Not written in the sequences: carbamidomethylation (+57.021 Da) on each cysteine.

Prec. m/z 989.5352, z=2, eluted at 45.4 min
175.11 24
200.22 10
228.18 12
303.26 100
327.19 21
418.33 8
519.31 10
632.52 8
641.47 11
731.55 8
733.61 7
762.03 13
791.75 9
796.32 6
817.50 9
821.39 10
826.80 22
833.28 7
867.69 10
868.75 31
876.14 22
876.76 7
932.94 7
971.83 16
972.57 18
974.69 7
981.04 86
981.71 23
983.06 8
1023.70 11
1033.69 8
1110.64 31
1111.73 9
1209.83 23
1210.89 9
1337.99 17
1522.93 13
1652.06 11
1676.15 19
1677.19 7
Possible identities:
  NLVEGQKVSYEVLTDKR [0.99]
Mods: none
Theoretical neutral mass: 1977.0531 Da
Precursor mass error: +1.4 ppm
Share of listed intensity explained: 68%
Cleavages seen: 15 of 16
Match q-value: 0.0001
From protein: Cold-shock protein (cspA, A0A1S1P6F4)
Species: Methylorubrum extorquens
Annotation: 175.11: y1, 200.22: a2, 228.18: b2, 303.26: y2, 327.19: b3, 418.33: y3, 519.31: y4, 632.52: y5, 641.47: b6, 731.55: y6, 733.61: y12²⁺, 762.03: y13²⁺, 826.80: y14²⁺, 868.75: b8, 876.14: y15²⁺, 932.94: y16²⁺, 1023.70: y8, 1110.64: y9, 1111.73: y9 M+1, 1209.83: y10, 1210.89: y10 M+1, 1337.99: y11, 1522.93: y13, 1652.06: y14, 1676.15: b15, 1677.19: b15 M+1

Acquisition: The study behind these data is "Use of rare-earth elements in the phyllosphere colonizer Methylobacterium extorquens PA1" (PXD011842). The biological source of the sample is Methylorubrum extorquens PA1. Experimental condition: strain: PA1; material: bacterial cells. The peptides come from proteins digested with trypsin. Fragment spectra were generated by HCD and measured on Orbitrap Fusion. Low-resolution MS/MS; allow 0.5 m/z on fragment masses.